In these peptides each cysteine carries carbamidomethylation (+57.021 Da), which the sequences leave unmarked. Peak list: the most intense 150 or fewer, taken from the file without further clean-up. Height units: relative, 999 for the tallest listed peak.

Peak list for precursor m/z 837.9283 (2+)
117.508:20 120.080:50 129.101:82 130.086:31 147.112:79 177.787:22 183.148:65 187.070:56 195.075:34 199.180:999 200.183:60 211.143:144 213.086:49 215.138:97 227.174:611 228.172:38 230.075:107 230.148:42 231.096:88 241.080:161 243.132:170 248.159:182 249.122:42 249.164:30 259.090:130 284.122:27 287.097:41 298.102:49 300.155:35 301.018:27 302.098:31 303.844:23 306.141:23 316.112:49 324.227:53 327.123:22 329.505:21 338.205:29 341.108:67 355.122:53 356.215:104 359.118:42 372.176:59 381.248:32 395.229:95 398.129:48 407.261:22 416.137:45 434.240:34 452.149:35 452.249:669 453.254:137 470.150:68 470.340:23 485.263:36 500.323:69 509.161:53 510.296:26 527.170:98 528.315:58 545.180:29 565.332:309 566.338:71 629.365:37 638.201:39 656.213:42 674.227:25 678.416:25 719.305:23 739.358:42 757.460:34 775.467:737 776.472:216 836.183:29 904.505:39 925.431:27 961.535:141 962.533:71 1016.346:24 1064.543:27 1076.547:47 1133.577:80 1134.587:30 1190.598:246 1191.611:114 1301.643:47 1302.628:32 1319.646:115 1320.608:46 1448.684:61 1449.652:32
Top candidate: LLEEGGDGEPLIGFTK - confident
Modified residues: none
Error: -5.5 ppm
Bond coverage: 14 of 15
Protein match: Beta sliding clamp (dnaN, A0A0K2G663)
Protein's organism: Nitrospira moscoviensis
Precursor neutral mass: 1673.842 Da
Order taken from the database: none
Assignments:
mz,ion
120.080,imm(F)
129.101,y1-H2O
130.086,y1-NH3
147.112,y1
183.148,int. PL-CO
187.070,int. EG
199.180,a2
200.183,a2 isotope
211.143,int. PL
215.138,int. LE-CO
227.174,b2
230.075,int. GGD
230.148,y2-H2O
231.096,int. EE-CO
241.080,int. EE-H2O
243.132,int. LE
248.159,y2
249.122,int. FT
249.164,y2 isotope
259.090,int. EE
284.122,int. GEP
287.097,int. GGDG
298.102,int. EEG-H2O
302.098,int. DGE
306.141,int. GFT
316.112,int. EEG
324.227,int. PLI
338.205,b3-H2O
356.215,b3
359.118,int. EGGD
372.176,int. LEE
381.248,int. PLIG
395.229,y3
434.240,y4-H2O
452.249,y4
453.254,y4 isotope
485.263,b4
528.315,int. PLIGF
565.332,y5
566.338,y5 isotope
629.365,int. PLIGFT
678.416,y6
757.460,y7-H2O
775.467,y7
776.472,y7 isotope
904.505,y8
961.535,y9
962.533,y9 isotope
1076.547,y10
1133.577,y11
1134.587,y11 isotope
1190.598,y12
1191.611,y12 isotope
1301.643,y13-H2O
1302.628,y13-NH3
1319.646,y13
1448.684,y14

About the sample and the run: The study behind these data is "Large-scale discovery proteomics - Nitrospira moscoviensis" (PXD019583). The biological source of the sample is Nitrospira moscoviensis. The sample: run type: fraction series; strain: M-1; genome: NZ_CP011801.1; material: cells; medium: NOB mineral salts medium with nitrite; setting: membrane bioreactor, steady state; extract: soluble protein fraction, high pH reversed-phase fractionated; fraction: high pH fraction 3. Digestion enzyme: trypsin. Source instrument: Q Exactive.